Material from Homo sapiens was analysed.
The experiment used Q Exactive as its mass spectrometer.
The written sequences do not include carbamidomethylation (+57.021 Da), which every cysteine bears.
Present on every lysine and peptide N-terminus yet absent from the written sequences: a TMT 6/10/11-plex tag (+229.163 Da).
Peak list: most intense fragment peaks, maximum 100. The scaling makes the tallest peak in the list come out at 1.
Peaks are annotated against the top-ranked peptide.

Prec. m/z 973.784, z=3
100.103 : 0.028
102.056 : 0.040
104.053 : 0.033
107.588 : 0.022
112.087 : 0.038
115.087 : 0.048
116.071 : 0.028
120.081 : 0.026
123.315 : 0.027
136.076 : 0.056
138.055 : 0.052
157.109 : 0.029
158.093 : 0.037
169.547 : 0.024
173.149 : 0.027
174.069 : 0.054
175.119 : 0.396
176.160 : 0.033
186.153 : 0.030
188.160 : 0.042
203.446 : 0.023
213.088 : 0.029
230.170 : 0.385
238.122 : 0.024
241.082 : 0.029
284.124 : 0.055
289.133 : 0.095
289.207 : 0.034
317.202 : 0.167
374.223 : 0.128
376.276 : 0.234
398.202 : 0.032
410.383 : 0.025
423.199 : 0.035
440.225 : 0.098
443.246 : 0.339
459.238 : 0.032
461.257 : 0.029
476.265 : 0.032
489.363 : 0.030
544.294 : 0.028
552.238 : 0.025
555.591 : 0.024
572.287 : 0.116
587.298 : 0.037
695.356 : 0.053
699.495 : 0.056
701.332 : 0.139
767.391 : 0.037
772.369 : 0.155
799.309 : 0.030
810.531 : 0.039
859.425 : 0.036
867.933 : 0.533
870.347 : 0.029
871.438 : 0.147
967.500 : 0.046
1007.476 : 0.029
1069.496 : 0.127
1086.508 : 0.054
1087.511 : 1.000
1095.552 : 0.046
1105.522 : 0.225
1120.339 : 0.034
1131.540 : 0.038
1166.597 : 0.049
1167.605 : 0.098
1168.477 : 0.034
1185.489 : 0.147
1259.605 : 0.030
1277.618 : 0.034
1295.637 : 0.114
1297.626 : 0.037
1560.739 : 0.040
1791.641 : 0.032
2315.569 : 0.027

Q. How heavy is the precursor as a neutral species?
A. 2918.330 Da, found by subtracting 1.00728 from the m/z and multiplying the difference by 3.

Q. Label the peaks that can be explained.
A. y1+ +R (175.119) | y4+ +GLM (476.265) | y6+ +YQ (767.391) | y8+ +SL (967.500) | y10+ +GA (1095.552) | y11+ +A (1166.597) | y12+ +E (1295.637) | y16++ (867.933) | b1+ +S (317.202) | b2+ +G (374.223) | b5+ +S(ph)EE (799.309) | b6+ +A (870.347) | b9+ +VTD (1185.489) | y1-H2O+ (157.109) | y1-NH3+ (158.093) | y2-NH3+ (289.133) | y4-NH3+ (459.238) | y5-NH3+ (587.298) | y12-H2O+ (1277.618) | y16-NH3++ (859.425) | b3-H3PO4+ (443.246) | b4-H3PO4+ (572.287) | b5-H3PO4+ (701.332) | b6-H3PO4+ (772.369) | b7-H3PO4+ (871.438) | b9-H3PO4+ (1087.511) | a1+ (289.207) | internal-DP (213.088) | internal-PGE (284.124) | internal-PGER (440.225) | Imm-E (102.056) | Imm-M (104.053) | Imm-R-NH3 (112.087) | Imm-Y (136.076) | intact tag (230.170)

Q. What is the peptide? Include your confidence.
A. SGS(ph)EEAVTDPGEREAGASLYQGLMR
Chance of being right: 98%

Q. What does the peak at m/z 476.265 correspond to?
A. The signal at m/z 476.265 corresponds to y4+, namely the last 4 residues (GLMR), charge 1+.

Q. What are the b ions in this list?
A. b1, b2, b5, b6 and b9.

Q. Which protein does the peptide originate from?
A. Piezo-type mechanosensitive ion channel component 1 (PIEZO1, Q92508), residues 1619 to 1643.

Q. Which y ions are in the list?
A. y1, y4, y6, y8, y10, y11, y12 and y16.